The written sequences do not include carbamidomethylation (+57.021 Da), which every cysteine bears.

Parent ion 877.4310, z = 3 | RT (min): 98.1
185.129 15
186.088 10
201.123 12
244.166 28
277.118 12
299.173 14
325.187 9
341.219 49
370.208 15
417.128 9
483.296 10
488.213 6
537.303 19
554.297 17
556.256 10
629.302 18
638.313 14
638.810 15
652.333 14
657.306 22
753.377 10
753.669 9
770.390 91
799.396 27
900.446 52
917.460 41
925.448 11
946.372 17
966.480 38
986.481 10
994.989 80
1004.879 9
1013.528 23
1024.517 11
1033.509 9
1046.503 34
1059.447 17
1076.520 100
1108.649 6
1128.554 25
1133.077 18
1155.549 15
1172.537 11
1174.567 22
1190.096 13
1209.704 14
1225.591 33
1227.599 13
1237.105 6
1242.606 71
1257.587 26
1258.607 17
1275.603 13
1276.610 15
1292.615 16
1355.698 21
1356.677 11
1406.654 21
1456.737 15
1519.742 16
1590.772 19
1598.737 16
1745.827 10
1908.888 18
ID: [Carbamyl]-RNNQTIFEQTINDLTFDGSFVK
Assignment confidence: confident, 99%
Other contenders: none
Matched intensity: 46%; Bond coverage: 14 of 21; Protein match: Zinc fingers and homeoboxes protein 1 (ZHX1, Q9UKY1); Measured neutral mass: 2629.271 Da; Stretches of unproven order: R1-Q4, G18-K22
Fragment annotation:
185.129 15 ?
186.088 10 ?
201.123 12 ?
244.166 28 ?
277.118 12 int. FE
299.173 14 ?
325.187 9 ?
341.219 49 ?
370.208 15 ?
417.128 9 ?
483.296 10 ?
488.213 6 ?
537.303 19 y(5)
554.297 17 ?
556.256 10 b(4)
629.302 18 b(10)-18^2
638.313 14 b(10)^2
638.810 15 b(10)^2+i
652.333 14 y(6)
657.306 22 b(5)
753.377 10 b(6)-17
753.669 9 ?
770.390 91 b(6)
799.396 27 y(7)
900.446 52 y(8)
917.460 41 b(7)
925.448 11 ?
946.372 17 ?
966.480 38 ?
986.481 10 ?
994.989 80 ?
1004.879 9 ?
1013.528 23 y(9)
1024.517 11 ?
1033.509 9 ?
1046.503 34 b(8)
1059.447 17 ?
1076.520 100 ?
1108.649 6 ?
1128.554 25 y(10)
1133.077 18 ?
1155.549 15 ?
1172.537 11 ?
1174.567 22 b(9)
1190.096 13 ?
1209.704 14 ?
1225.591 33 y(11)-17
1227.599 13 ?
1237.105 6 ?
1242.606 71 y(11)
1257.587 26 b(10)-18
1258.607 17 ?
1275.603 13 b(10)
1276.610 15 b(10)+i
1292.615 16 ?
1355.698 21 y(12)
1356.677 11 ?
1406.654 21 ?
1456.737 15 y(13)
1519.742 16 ?
1590.772 19 ?
1598.737 16 ?
1745.827 10 ?
1908.888 18 ?

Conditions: The sample was prepared from Homo sapiens. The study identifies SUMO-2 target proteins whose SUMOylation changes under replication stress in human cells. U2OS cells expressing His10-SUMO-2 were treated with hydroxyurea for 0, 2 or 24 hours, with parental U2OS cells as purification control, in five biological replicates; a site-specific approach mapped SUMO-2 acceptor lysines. Experimental condition: strain: U2OS; treatment: untreated; time: 0 h; extract: His10-SUMO-2 conjugate purification (denaturing). Proteolytic enzyme: trypsin. For these spectra the fragmentation method was HCD.